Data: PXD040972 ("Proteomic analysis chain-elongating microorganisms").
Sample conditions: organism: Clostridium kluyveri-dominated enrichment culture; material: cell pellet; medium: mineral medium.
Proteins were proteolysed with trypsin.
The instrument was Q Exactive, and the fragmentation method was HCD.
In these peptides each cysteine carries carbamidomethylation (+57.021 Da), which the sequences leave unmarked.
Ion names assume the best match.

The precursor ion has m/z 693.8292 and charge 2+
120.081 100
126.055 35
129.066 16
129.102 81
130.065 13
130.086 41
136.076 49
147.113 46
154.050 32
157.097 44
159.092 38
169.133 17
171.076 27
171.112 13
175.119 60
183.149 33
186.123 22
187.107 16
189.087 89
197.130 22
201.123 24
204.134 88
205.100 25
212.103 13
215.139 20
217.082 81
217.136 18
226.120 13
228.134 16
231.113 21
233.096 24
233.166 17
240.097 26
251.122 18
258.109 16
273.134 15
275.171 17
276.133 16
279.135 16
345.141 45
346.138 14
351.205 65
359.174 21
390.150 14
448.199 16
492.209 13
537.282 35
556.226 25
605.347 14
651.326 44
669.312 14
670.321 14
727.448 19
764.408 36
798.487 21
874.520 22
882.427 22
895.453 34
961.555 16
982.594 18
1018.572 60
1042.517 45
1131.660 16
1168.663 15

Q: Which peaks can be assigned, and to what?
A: 120.081 = imm. F; 189.087 = a2; 204.134 = y2; 129.102 = y1-H2O; 217.082 = b2; 351.205 = y3; 147.113 = y1; 345.141 = b3; 1042.517 = y8; 651.326 = y5; 130.086 = y1-NH3; 159.092 = imm. W; 764.408 = y6; 537.282 = y4; 895.453 = y7; 240.097 = internal EQ-H2O; 186.123 = y2-H2O; 359.174 = internal MLN; 187.107 = y2-NH3; 228.134 = internal LN; 276.133 = internal QF; 258.109 = internal EQ; 448.199 = internal NWF; 492.209 = b4

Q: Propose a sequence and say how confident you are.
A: SEQFMLNWFGK 99%

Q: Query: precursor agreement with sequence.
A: The calculated value is m/z 693.8292, and the resulting error is 0.0 ppm.